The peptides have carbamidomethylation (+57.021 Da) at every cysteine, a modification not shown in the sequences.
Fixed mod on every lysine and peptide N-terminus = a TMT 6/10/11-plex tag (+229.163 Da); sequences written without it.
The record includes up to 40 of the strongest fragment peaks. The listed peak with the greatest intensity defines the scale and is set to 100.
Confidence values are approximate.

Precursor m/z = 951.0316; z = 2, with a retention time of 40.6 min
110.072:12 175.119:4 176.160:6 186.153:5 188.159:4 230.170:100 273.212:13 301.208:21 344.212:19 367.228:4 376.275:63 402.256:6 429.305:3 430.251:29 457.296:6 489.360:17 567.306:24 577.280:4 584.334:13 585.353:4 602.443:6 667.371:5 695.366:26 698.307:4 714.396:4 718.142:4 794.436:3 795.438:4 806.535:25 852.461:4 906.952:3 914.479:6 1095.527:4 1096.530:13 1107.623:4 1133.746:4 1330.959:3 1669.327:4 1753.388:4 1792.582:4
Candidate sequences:
1) AEHQVGEDGFLLK	99%
Molecular formula: C80[13C]8H139N19[15N]2O25
Error: +1.4 ppm
Matched intensity: 73%
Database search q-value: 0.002
Peak labels: 230.170 = whole tag, 376.275 = y1, 430.251 = b2, 695.366 = b4, 806.535 = y5, 567.306 = b3, 301.208 = b1, 489.360 = y2, 273.212 = a1, 110.072 = imm. H, 602.443 = y3, 402.256 = a2, 667.371 = a4, 1095.527 = b8, 1107.623 = y8, 794.436 = b5

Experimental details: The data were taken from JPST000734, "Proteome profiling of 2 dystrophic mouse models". The sample derives from Mus musculus. Sample conditions: strain: C57BL/6 background; material: tibialis anterior muscle; health: mixed: healthy and Duchenne muscular dystrophy models; multiplexed genotypes: wild type, mdx, mdx52 (3 mice each); fraction: IEF fraction 55. The sample was digested using trypsin. Acquired on Q Exactive with HCD.